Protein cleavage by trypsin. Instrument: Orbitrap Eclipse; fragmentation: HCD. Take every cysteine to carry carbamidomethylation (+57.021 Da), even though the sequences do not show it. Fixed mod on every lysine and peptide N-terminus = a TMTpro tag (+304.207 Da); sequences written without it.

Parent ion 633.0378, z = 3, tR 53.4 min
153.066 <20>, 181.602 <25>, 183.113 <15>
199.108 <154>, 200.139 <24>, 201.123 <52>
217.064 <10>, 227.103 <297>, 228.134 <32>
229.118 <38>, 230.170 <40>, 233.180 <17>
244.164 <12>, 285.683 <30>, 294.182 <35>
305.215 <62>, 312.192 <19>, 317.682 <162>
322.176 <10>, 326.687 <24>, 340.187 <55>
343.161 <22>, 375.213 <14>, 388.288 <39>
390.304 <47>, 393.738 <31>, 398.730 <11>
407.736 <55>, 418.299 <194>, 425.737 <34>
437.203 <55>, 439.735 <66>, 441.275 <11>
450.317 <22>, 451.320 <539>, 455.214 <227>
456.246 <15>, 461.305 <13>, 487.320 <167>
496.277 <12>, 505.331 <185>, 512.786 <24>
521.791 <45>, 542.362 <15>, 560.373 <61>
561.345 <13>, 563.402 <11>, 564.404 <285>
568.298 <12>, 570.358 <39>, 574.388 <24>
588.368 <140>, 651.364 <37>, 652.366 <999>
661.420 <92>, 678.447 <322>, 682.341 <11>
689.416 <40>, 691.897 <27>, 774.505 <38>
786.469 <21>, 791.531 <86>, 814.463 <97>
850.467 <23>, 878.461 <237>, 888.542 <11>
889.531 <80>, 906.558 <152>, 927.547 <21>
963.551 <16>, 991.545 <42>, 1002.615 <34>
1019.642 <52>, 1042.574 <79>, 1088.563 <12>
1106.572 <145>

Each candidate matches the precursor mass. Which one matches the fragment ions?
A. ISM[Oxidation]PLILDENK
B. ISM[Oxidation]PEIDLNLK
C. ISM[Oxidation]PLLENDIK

B - ISM[Oxidation]PEIDLNLK. Ion types: b and y; matched: 4 for A, 12 for B and 5 for C.

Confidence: confident, 99%
Fragment ions: 451.320 (y1); 564.404 (y2); 678.447 (y3); 791.531 (y4); 906.558 (y5); 1019.642 (y6); 418.299 (b1); 505.331 (b2); 652.366 (b3); 878.461 (b5); 991.545 (b6); 1106.572 (b7); 661.420 (y3-NH3); 774.505 (y4-NH3); 888.542 (y5-H2O); 889.531 (y5-NH3); 1002.615 (y6-NH3); 487.320 (b2-H2O); 588.368 (b3-CH4SO); 814.463 (b5-CH4SO); 927.547 (b6-CH4SO); 1042.574 (b7-CH4SO); 1088.563 (b7-H2O); 390.304 (a1); 850.467 (a5); 963.551 (a6); 199.108 (internal PE-CO); 200.139 (internal LN-CO); 201.123 (internal ID-CO); 227.103 (internal PE); 228.134 (internal LN); 229.118 (internal ID); 322.176 (internal PEI-H2O); 340.187 (internal PEI); 343.161 (internal DLN); 455.214 (internal PEID); 456.246 (internal IDLN); 568.298 (internal PEIDL); 682.341 (internal PEIDLN); 305.215 (whole tag)